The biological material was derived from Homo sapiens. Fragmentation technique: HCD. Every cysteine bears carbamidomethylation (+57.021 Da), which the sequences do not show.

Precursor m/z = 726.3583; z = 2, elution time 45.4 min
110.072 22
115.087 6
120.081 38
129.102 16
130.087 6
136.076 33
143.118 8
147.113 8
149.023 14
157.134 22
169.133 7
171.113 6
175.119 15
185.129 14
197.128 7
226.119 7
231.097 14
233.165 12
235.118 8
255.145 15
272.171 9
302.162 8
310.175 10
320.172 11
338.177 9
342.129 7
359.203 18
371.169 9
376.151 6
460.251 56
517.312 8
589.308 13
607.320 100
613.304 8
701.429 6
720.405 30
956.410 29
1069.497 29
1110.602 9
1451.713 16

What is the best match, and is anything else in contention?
{"PEDYGGLIFTSPR": "fairly confident"}

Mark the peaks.
| m/z | ion |
|---|---|
| 120.081 | imm F |
| 136.076 | imm Y |
| 143.118 | int GL-CO |
| 171.113 | int GL |
| 175.119 | y1 |
| 255.145 | y2-NH3 |
| 272.171 | y2 |
| 342.129 | b3 |
| 359.203 | y3 |
| 460.251 | y4 |
| 589.308 | y5-H2O |
| 607.320 | y5 |
| 720.405 | y6 |
| 1110.602 | y10 |
| 1451.713 | parent |

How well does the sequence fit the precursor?
Using the theoretical m/z of 726.3619, one obtains an error of -5.0 ppm.

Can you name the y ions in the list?
y1, y2, y3, y4, y5, y6 and y10.

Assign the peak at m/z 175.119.
m/z 175.119 represents y1, namely the last residue (R), charge 1+.

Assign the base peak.
Assignment for m/z 607.320: y5, i.e. the last 5 residues (FTSPR), charge 1+.